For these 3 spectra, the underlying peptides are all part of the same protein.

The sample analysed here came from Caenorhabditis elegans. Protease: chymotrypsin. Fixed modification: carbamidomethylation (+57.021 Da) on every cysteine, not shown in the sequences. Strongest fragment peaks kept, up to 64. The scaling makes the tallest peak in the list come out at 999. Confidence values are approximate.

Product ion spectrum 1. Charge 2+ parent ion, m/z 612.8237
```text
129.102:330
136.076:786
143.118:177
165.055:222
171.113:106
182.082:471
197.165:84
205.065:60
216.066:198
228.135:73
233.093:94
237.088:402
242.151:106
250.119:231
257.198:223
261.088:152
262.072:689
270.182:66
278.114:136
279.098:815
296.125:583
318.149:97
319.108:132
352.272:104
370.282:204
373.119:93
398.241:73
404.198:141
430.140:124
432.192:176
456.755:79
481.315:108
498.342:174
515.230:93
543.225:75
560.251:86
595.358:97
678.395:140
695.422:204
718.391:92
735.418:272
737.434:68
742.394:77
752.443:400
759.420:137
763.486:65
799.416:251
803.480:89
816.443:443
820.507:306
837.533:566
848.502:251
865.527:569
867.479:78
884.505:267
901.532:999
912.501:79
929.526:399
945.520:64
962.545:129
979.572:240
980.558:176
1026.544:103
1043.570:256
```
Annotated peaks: [(182.082, "y1 +Y"), (296.125, "y2 +N"), (257.198, "b2 +KK"), (370.282, "b3 +L"), (498.342, "b4 +Q"), (759.420, "b6 +NM[Oxidation]"), (816.443, "b7 +G"), (929.526, "b8 +I"), (1043.570, "b9 +N"), (278.114, "y2-H2O"), (279.098, "y2-NH3"), (352.272, "b3-H2O"), (481.315, "b4-NH3"), (595.358, "b5-NH3"), (695.422, "b6-CH4SO"), (742.394, "b6-NH3"), (752.443, "b7-CH4SO"), (799.416, "b7-NH3"), (865.527, "b8-CH4SO"), (912.501, "b8-NH3"), (456.755, "b8-NH3++"), (979.572, "b9-CH4SO"), (1026.544, "b9-NH3"), (901.532, "a8"), (318.149, "M[Oxidation]GI internal"), (319.108, "NM[Oxidation]G internal"), (432.192, "NM[Oxidation]GI internal"), (136.076, "imm. Y")]
Peptide matches:
  KKLQNM[Oxidation]GINY (0.99)

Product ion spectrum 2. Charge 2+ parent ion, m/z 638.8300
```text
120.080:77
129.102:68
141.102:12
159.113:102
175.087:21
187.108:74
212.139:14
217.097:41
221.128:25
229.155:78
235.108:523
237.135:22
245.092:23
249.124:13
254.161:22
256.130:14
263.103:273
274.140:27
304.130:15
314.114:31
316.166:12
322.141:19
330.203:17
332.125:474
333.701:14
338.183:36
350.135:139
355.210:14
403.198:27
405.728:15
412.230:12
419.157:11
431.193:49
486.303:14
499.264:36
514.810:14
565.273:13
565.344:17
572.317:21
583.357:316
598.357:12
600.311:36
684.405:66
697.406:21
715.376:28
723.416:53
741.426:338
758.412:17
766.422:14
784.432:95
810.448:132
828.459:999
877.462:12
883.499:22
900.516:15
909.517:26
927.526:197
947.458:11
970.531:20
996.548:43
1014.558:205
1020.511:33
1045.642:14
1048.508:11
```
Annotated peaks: [(229.155, "y2 +PL"), (330.203, "y3 +T"), (486.303, "y4 +R"), (583.357, "y5 +P"), (684.405, "y6 +T"), (741.426, "y7 +G"), (828.459, "y8 +S"), (927.526, "y9 +V"), (1014.558, "y10 +S"), (263.103, "b2 +DF"), (350.135, "b3 +S"), (947.458, "b9"), (1048.508, "b10 +T"), (565.344, "y5-H2O"), (333.701, "y6-H2O++"), (723.416, "y7-H2O"), (810.448, "y8-H2O"), (405.728, "y8-H2O++"), (909.517, "y9-H2O"), (996.548, "y10-H2O"), (572.317, "y11-H2O++"), (245.092, "b2-H2O"), (332.125, "b3-H2O"), (431.193, "b4-H2O"), (235.108, "a2"), (322.141, "a3"), (1020.511, "a10"), (159.113, "SV-CO internal"), (187.108, "SV internal"), (254.161, "PR internal"), (256.130, "GTP internal"), (274.140, "SVS internal"), (355.210, "TPR internal"), (412.230, "GTPR internal"), (120.080, "imm. F")]
Peptide matches:
  DFSVSGTPRTPL (0.99)

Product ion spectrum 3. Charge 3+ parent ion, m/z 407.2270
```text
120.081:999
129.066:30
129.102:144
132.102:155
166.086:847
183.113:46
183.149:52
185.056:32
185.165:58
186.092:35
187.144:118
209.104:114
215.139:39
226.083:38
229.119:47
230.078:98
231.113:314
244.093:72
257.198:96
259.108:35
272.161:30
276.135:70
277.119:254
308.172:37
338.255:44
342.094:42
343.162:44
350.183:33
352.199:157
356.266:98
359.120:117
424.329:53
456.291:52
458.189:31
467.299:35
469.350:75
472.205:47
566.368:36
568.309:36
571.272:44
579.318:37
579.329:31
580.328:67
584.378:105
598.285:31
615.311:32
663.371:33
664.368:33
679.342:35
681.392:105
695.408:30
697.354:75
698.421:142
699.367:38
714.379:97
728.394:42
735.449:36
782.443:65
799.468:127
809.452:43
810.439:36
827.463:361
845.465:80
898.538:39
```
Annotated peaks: [(166.086, "y1 +F"), (257.198, "b2 +KK"), (129.102, "b2++"), (356.266, "b3 +V"), (469.350, "b4 +I"), (584.378, "b5 +D"), (698.421, "b6 +N"), (827.463, "b7 +E"), (276.135, "y2-H2O"), (277.119, "y2-NH3"), (338.255, "b3-H2O"), (566.368, "b5-H2O"), (681.392, "b6-NH3"), (809.452, "b7-H2O"), (810.439, "b7-NH3"), (799.468, "a7"), (226.083, "NE-H2O internal"), (229.119, "ID internal"), (230.078, "DN internal"), (244.093, "NE internal"), (343.162, "IDN internal"), (359.120, "DNE internal"), (458.189, "DNEV internal"), (472.205, "IDNE internal"), (120.081, "imm. F")]
Peptide matches:
  KKVIDNEVQF (0.99)

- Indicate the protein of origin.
  RRM domain-containing protein (nifk-1, Q22135).

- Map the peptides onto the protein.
  KKLQNMGINY (164-173), DFSVSGTPRTPL (174-185), KKVIDNEVQF (186-195).

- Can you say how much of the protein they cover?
  Covered residues: 32/307 (10%).